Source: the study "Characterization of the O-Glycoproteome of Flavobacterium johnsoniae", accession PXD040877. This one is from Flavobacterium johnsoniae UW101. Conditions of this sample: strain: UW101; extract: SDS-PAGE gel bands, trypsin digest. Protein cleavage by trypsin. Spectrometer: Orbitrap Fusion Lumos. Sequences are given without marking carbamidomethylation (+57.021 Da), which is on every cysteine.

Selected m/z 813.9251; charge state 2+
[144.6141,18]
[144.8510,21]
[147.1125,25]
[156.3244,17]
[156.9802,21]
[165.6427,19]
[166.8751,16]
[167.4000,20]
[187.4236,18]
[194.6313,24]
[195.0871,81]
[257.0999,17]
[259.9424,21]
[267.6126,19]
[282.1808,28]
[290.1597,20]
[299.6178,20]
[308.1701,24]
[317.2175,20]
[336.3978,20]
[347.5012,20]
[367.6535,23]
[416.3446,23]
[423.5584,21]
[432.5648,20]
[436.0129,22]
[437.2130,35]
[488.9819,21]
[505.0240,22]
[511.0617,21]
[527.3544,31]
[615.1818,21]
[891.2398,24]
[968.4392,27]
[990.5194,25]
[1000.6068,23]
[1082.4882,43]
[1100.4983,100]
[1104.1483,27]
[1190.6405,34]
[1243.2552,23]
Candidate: HGIETVDFSNPLAVK
Posterior probability: 99%
Modified residues: none
Formula: C73H115N19O23
Calculated monoisotopic mass: 1625.8413 Da
Share of listed intensity explained: 46%
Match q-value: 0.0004
Taxon: Flavobacterium johnsoniae
Observed mass: 1625.836 Da
Assigned peaks: {"147.1125": "y1", "195.0871": "b2", "282.1808": "int(PLA)", "290.1597": "b3-H2O", "308.1701": "b3", "317.2175": "y3", "437.2130": "b4", "527.3544": "y5", "968.4392": "b9-H2O", "990.5194": "y9", "1082.4882": "b10-H2O", "1100.4983": "b10", "1190.6405": "y11"}